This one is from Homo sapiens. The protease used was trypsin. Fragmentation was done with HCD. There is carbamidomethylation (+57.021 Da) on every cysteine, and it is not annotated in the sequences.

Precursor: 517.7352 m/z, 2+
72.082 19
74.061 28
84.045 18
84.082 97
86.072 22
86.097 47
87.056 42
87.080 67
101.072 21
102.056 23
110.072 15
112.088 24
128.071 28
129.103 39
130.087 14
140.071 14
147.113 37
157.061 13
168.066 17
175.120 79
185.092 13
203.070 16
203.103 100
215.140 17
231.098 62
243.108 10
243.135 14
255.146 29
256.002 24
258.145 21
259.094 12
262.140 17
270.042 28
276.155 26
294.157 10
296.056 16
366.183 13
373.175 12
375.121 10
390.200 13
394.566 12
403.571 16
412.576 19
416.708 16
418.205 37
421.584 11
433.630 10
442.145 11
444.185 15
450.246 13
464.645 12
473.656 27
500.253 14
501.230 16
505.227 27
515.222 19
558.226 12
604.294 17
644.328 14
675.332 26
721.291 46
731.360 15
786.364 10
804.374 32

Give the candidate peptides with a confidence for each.
- TEEAVDQDK | very high

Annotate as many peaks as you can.
* 72.082 = imm V
* 74.061 = a1
* 84.045 = imm E-H2O
* 84.082 = imm K-NH3
* 101.072 = imm Q
* 102.056 = imm E
* 129.103 = y1-H2O
* 130.087 = y1-NH3
* 147.113 = y1
* 203.103 = a2
* 231.098 = b2
* 262.140 = y2
* 373.175 = y3-NH3
* 390.200 = y3
* 505.227 = y4
* 604.294 = y5
* 675.332 = y6
* 786.364 = y7-H2O
* 804.374 = y7